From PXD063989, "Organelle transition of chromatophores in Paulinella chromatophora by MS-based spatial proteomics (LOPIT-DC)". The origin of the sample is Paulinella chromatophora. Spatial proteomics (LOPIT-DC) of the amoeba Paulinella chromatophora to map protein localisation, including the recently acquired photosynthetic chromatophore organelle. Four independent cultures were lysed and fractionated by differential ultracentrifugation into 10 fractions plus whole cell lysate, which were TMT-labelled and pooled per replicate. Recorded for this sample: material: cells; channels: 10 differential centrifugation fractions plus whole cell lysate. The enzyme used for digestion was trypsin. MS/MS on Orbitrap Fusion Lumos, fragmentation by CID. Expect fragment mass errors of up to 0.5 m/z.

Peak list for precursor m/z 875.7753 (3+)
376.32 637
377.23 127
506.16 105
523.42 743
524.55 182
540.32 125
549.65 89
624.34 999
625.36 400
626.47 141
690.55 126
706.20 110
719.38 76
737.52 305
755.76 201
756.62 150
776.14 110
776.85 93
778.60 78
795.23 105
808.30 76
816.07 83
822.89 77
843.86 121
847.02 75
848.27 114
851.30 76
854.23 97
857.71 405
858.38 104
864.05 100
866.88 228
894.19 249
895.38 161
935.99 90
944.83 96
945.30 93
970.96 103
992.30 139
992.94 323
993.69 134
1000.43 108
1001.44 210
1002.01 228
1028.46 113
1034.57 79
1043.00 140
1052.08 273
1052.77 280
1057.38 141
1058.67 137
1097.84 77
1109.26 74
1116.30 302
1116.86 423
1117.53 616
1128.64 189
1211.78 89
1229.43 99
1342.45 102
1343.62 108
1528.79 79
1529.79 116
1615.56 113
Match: YTSSLDQVYGDLSVSGDTLTFK(tmt) [very strong, 99%]
PTMs: a TMT 6/10/11-plex tag on K22; Formula: C114[13C]4H182N25[15N]O41; Calculated mass: 2624.3060 Da; Precursor error: -0.7 ppm; Matched intensity: 58%; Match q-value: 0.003; Residues the ladder does not order: Y1-Q7, G10-D11, S13-V14, G16-T18
Fragment assignments: y1 = 376.32, y1 isotope = 377.23, y2 = 523.42, y2 isotope = 524.55, y8 2+ = 549.65, y3 = 624.34, y3 isotope = 625.36, y4-H2O = 719.38, y4 = 737.52, y13-H2O 2+ = 776.14, b7 = 795.23, b15 2+ = 808.30, y14-H2O 2+ = 857.71, y14 2+ = 866.88, b8 or b17 2+ = 894.19, b18-H2O 2+ = 935.99, b18 2+ = 944.83, b19 2+ = 1001.44, b20-H2O 2+ = 1043.00, b20 2+ = 1052.08, b9 = 1057.38, y8 = 1097.84, b21-H2O 2+ = 1116.86, y19-H2O 2+ = 1128.64, b11 = 1229.43, b12 = 1342.45, b12 isotope = 1343.62, b14 = 1528.79, b15 = 1615.56